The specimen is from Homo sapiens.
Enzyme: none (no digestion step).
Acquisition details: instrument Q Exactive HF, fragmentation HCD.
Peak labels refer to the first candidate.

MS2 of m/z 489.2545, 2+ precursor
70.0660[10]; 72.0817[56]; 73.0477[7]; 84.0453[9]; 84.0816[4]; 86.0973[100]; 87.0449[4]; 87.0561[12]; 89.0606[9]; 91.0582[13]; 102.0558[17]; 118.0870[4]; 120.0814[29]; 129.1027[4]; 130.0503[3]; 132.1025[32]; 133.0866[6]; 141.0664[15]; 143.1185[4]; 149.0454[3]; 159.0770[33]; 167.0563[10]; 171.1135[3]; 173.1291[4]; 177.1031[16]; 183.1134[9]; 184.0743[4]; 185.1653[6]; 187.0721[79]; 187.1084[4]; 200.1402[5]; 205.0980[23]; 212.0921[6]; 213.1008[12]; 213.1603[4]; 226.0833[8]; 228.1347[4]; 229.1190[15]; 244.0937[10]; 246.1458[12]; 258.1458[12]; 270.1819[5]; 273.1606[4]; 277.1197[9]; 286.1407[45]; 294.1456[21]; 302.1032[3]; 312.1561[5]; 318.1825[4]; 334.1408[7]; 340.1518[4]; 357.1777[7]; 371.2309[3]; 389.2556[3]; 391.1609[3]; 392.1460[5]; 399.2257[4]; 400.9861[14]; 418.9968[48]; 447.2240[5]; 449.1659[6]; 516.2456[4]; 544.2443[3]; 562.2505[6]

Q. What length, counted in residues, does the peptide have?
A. The peptide is 9 residues long.

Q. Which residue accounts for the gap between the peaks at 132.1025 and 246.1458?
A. Measured gap 114.0433 versus residue mass 114.0429: a match to asparagine (N).

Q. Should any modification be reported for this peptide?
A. None.

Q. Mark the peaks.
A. 72.0817 -> V immonium; 84.0453 -> E-18 immonium; 86.0973 -> L/I immonium; 87.0561 -> N immonium; 102.0558 -> E immonium; 120.0814 -> F immonium; 132.1025 -> y1; 143.1185 -> int LG-28; 159.0770 -> a2; 171.1135 -> int LG; 177.1031 -> int GF-28; 185.1653 -> int VL-28; 187.0721 -> b2; 205.0980 -> int GF; 213.1603 -> int VL; 226.0833 -> int EN-18; 228.1347 -> y2-18; 229.1190 -> y2-17; 244.0937 -> int EN; 246.1458 -> y2; 258.1458 -> a3; 270.1819 -> int VLG; 277.1197 -> int FE; 286.1407 -> b3; 318.1825 -> int LGF; 334.1408 -> int GFE; 357.1777 -> y3-18; 371.2309 -> a4; 391.1609 -> int FEN; 399.2257 -> b4; 447.2240 -> int LGFE; 562.2505 -> y5-17

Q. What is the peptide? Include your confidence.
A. GEVLGFENL
Estimated confidence: almost certain

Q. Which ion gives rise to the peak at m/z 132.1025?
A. m/z 132.1025 represents y1, namely the last residue (L), charge 1+.

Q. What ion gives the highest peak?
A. Identity of m/z 86.0973: L/I immonium - the immonium ion of leucine or isoleucine.